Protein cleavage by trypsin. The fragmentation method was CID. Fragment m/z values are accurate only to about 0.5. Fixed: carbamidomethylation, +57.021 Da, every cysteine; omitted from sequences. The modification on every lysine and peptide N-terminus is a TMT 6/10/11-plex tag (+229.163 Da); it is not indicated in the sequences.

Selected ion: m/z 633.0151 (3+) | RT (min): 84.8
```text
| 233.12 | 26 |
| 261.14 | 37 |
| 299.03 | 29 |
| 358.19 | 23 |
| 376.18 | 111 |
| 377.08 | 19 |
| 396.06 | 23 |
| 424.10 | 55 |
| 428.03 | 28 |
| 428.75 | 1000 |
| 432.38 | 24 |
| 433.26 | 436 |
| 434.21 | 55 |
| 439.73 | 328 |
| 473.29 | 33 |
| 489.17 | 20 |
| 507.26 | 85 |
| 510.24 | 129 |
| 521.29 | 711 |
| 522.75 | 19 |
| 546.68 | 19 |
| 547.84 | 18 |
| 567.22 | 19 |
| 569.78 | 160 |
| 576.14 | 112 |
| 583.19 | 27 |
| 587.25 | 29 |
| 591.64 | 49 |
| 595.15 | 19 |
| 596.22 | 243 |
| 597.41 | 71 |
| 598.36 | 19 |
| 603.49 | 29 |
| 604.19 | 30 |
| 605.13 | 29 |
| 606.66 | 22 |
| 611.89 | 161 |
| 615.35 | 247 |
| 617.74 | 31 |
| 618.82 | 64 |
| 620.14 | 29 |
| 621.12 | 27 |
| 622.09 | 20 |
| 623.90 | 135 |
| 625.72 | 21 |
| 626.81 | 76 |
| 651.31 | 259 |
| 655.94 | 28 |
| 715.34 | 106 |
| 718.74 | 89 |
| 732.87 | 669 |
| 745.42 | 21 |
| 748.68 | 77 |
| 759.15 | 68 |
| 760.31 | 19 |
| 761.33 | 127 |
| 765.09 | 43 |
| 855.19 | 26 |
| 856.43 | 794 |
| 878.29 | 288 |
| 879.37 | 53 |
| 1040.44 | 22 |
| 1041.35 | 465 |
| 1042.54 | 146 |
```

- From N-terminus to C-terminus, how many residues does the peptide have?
  It has 11 residues.

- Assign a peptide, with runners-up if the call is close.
  FPLQYYPYYGK, probability 99%

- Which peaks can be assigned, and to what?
  428.75  y5++
856.43  y5
521.29  b6++
732.87  b9++
1041.35  b6
433.26  y2
439.73  b5++
878.29  b5
651.31  b8++
596.22  y3
569.78  b7++
1042.54  b6 M+1
510.24  y6++
761.33  b10++ or y10++
376.18  y1
715.34  b4
597.41  y3 M+1
434.21  y2 M+1
879.37  b5 M+1
591.64  y7++
587.25  b3
655.94  y8++

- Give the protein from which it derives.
  Sodium/potassium-transporting ATPase subunit beta-1 (Atp1b1, P14094), residues 239 to 249.

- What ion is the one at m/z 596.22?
  m/z 596.22 = y3; the last 3 residues (YGK), charge 1+.

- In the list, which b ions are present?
  b3, b4, b5, b6, b7, b8 and b9.